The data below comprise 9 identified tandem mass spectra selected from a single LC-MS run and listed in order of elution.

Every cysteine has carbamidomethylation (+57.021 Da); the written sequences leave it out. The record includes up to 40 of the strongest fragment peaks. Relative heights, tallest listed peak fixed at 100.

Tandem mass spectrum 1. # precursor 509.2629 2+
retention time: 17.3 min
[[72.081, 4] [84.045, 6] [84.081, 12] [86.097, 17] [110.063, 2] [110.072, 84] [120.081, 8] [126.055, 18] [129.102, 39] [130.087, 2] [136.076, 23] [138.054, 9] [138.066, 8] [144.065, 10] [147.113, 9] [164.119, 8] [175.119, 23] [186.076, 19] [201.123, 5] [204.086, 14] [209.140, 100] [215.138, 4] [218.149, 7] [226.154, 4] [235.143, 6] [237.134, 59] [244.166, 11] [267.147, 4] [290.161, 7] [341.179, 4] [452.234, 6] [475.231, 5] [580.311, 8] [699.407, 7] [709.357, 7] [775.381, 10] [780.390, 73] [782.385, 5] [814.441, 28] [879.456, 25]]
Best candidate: HVAEYIER via the M+1 peak
Chance of being right: 99%
Also possible: none
Share of listed intensity explained: 62%
Cleavages seen: 5 of 7
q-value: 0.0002
Interpreted peaks: 209.140 (a2), 110.072 (immonium H), 780.390 (y6), 237.134 (b2), 879.456 (y7), 136.076 (immonium Y), 175.119 (y1), 86.097 (immonium L/I), 580.311 (y4), 290.161 (b3-H2O), 709.357 (y5), 84.045 (immonium E-H2O), 72.081 (immonium V)

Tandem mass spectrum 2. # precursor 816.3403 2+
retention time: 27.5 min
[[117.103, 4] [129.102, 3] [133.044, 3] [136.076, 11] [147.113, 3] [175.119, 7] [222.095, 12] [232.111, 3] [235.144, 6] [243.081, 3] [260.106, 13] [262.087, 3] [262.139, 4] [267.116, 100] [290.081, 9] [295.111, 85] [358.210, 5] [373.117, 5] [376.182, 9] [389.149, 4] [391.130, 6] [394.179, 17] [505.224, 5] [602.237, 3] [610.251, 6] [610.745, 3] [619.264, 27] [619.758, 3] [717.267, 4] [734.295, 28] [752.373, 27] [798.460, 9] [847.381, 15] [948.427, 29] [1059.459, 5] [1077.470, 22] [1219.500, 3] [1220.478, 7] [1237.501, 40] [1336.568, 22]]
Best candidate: MYVCETIDNENDK via the M+1 peak
Chance of being right: 99%
Also possible: none
Share of listed intensity explained: 86%
Cleavages seen: 11 of 12
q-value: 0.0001
Interpreted peaks: 267.116 (a2), 295.111 (b2), 1237.501 (y10), 948.427 (y8), 734.295 (y6), 619.264 (y5), 1077.470 (y9), 1336.568 (y11), 394.179 (b3), 847.381 (y7), 260.106 (internal VC), 136.076 (immonium Y), 376.182 (y3), 290.081 (internal CE), 1220.478 (y10-NH3), 610.251 (y10-H2O 2+), 391.130 (internal CET), 1059.459 (y9-H2O), 505.224 (y4), 373.117 (internal CET-H2O), 389.149 (internal VCE), 262.139 (y2), 717.267 (y6-NH3), 602.237 (y5-NH3), 133.044 (immonium C(cam)), 129.102 (y1-H2O), 232.111 (internal VC-CO), 610.745 (y10-NH3 2+), 147.113 (y1), 262.087 (internal CE-CO)

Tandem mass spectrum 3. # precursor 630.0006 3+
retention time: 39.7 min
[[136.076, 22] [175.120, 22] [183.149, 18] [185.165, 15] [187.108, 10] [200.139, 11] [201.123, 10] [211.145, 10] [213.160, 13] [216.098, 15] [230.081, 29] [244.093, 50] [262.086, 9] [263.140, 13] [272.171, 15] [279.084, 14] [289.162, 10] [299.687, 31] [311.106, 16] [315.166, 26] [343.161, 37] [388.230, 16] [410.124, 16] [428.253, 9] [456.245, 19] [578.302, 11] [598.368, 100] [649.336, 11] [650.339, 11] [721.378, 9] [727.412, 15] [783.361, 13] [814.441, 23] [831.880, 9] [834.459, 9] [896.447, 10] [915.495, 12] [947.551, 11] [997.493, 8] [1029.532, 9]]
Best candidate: GADVIVTTTNTSEPIVNR via the M+1 peak
Chance of being right: 99%
Also possible: none
Share of listed intensity explained: 64%
Cleavages seen: 11 of 17
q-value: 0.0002
Interpreted peaks: 598.368 (y5), 244.093 (b3), 343.161 (b4), 299.687 (y5 2+), 315.166 (a4), 814.441 (y7), 175.120 (y1), 456.245 (b5), 183.149 (internal PI-CO), 388.230 (y3), 727.412 (y6), 216.098 (a3), 185.165 (internal VI-CO), 213.160 (internal VI), 915.495 (y8), 289.162 (y2), 211.145 (internal PI), 201.123 (internal VT), 1029.532 (y9), 428.253 (a5)

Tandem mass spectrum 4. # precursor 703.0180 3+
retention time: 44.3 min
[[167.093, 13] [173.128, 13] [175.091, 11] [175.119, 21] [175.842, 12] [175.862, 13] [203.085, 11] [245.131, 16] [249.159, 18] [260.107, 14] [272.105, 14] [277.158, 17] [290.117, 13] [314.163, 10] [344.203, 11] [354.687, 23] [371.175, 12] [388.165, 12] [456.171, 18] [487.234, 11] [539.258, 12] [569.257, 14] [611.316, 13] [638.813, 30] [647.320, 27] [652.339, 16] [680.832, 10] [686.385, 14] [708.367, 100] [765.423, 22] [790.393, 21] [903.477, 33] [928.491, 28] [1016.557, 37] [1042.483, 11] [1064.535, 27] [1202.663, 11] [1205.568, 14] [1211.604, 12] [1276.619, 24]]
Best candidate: AGMQVIMVPDENIPPEHTK via the M+1 peak
Chance of being right: 90%
Also possible: none
Share of listed intensity explained: 39%
Cleavages seen: 7 of 18
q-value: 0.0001
Interpreted peaks: 708.367 (y6), 638.813 (y11 2+), 1064.535 (y9), 1276.619 (y11), 354.687 (y6 2+), 456.171 (internal PDEN), 569.257 (internal PDENI), 260.107 (b3), 611.316 (y5), 388.165 (b4), 487.234 (b5), 344.203 (internal VIM)

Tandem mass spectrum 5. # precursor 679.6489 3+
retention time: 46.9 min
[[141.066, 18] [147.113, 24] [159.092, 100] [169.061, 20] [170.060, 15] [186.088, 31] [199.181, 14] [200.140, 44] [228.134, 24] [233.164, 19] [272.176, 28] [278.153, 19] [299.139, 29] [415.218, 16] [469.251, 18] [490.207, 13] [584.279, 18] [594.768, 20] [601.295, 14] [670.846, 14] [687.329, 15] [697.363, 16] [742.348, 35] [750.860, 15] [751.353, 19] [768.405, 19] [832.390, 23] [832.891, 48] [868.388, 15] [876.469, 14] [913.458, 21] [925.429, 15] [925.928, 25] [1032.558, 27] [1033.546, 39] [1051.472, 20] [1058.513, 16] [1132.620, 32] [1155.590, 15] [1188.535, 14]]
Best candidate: ANWYEALHFCESIHMK via the M+1 peak
Chance of being right: 90%
Also possible: none
Share of listed intensity explained: 42%
Cleavages seen: 8 of 15
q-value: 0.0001
Interpreted peaks: 159.092 (immonium W), 832.891 (y13 2+), 742.348 (y12-H2O 2+), 186.088 (b2), 925.928 (y14 2+), 147.113 (y1), 169.061 (b2-NH3), 1051.472 (y8), 594.768 (y9 2+), 751.353 (y12 2+), 278.153 (y2), 415.218 (y3), 1188.535 (y9)

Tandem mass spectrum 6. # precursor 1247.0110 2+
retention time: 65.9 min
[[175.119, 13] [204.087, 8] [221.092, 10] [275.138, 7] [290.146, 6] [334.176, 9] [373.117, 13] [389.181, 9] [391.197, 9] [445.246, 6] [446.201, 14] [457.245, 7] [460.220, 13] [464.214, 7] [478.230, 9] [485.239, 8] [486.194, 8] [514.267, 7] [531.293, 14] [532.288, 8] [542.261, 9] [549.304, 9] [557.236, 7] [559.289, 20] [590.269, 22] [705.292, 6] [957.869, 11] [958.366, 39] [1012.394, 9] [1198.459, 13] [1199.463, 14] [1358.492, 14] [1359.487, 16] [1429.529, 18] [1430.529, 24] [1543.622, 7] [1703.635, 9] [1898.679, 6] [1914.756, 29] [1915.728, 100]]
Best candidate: GYIGSVPDCIACGECFDNWDR via the M+2 peak
Chance of being right: 99%
Also possible: none
Share of listed intensity explained: 52%
Cleavages seen: 13 of 20
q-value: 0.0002
Interpreted peaks: 958.366 (y15 2+ iso1), 1430.529 (y11 iso1), 590.269 (y4), 559.289 (b6-H2O), 1429.529 (y11), 1359.487 (y10 iso1), 1199.463 (y9 iso1), 1358.492 (y10), 1198.459 (y9), 175.119 (y1), 373.117 (internal PDC), 460.220 (b5-H2O), 957.869 (y15 2+), 221.092 (b2), 334.176 (b3), 1012.394 (y7), 478.230 (b5), 391.197 (b4), 557.236 (internal PDCIA), 290.146 (y2), 705.292 (y5)

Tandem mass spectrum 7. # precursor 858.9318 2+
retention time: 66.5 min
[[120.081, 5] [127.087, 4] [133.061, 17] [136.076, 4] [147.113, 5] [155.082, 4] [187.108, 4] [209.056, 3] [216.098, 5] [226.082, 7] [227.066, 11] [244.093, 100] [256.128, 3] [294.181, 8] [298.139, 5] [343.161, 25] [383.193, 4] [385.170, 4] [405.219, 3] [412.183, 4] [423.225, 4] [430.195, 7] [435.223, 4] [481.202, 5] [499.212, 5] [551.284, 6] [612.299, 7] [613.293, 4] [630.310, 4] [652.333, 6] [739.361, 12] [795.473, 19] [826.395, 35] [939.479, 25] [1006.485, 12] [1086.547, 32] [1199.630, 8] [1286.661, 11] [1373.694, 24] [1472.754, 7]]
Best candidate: DQVSSLFISSTQEFK via the M+1 peak
Chance of being right: 99%
Also possible: none
Share of listed intensity explained: 80%
Cleavages seen: 13 of 14
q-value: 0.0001
Interpreted peaks: 244.093 (b2), 826.395 (y7), 1086.547 (y9), 939.479 (y8), 343.161 (b3), 1373.694 (y12), 739.361 (y6), 227.066 (b2-NH3), 1286.661 (y11), 294.181 (y2), 1199.630 (y10), 1472.754 (y13), 430.195 (b4), 226.082 (b2-H2O), 612.299 (b6-H2O), 652.333 (y5), 551.284 (y4), 499.212 (b5-H2O), 216.098 (a2), 120.081 (immonium F), 147.113 (y1), 412.183 (b4-H2O), 423.225 (y3), 187.108 (internal VS), 630.310 (b6), 435.223 (internal SSLF)

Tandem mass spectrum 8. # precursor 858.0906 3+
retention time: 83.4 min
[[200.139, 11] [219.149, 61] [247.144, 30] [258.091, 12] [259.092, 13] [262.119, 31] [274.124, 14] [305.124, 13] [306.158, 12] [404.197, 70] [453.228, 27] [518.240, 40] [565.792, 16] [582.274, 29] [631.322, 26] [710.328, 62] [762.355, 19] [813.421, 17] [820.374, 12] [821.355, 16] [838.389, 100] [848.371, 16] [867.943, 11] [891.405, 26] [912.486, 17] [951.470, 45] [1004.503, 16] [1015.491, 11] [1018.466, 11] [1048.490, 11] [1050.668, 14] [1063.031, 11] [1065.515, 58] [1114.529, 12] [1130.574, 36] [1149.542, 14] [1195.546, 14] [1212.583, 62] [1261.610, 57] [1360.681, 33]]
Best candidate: FVSDPLKLDDMVFNIQQEFMR
Chance of being right: 99%
Also possible: none
Share of listed intensity explained: 65%
Cleavages seen: 11 of 20
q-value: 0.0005
Interpreted peaks: 838.389 (y6), 710.328 (y5), 1212.583 (y9), 219.149 (a2), 1065.515 (y8), 1261.610 (b11), 951.470 (y7), 1130.574 (b10), 1360.681 (b12), 262.119 (internal FN), 247.144 (b2), 582.274 (y4), 453.228 (y3), 565.792 (b10 2+), 821.355 (y6-NH3), 1195.546 (y9-NH3), 306.158 (y2), 820.374 (y6-H2O), 867.943 (b15 2+), 1048.490 (y8-NH3)

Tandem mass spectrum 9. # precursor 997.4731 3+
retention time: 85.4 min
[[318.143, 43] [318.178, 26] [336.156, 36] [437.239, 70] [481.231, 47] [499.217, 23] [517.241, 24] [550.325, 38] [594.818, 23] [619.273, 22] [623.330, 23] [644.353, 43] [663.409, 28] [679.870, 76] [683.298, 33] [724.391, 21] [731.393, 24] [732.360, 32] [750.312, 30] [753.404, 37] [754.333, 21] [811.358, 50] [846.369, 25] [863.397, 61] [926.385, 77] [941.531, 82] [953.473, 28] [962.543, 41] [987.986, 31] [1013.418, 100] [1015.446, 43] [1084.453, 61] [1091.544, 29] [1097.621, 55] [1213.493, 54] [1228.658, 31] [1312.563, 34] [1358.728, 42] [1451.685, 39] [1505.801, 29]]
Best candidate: SFTYPSNFAPPLEILVEASN(deam)GASDYGNK via the M+1 peak
Chance of being right: 90%
Also possible: none
Share of listed intensity explained: 51%
Cleavages seen: 13 of 27
Interpreted peaks: 1013.418 (y10), 926.385 (y9), 437.239 (internal PPLE), 1084.453 (y11), 1213.493 (y12), 811.358 (y8), 1015.446 (b9), 318.143 (b3-H2O), 1451.685 (b13), 550.325 (internal PPLEI), 336.156 (b3), 1312.563 (y13), 683.298 (b6), 987.986 (y19 2+), 663.409 (internal PPLEIL), 318.178 (y3), 517.241 (internal PSNFA), 499.217 (b4), 754.333 (y7)

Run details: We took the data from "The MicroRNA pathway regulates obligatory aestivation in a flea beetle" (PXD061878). Sample: Psylliodes chrysocephalus. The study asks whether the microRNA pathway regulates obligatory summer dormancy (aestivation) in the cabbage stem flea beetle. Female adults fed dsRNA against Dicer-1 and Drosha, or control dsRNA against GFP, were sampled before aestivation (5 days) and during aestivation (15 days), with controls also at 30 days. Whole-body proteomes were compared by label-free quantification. Recorded for this sample: material: whole body, adult females (pool of 4). Digestion protease: trypsin. Measured on Q Exactive (HCD).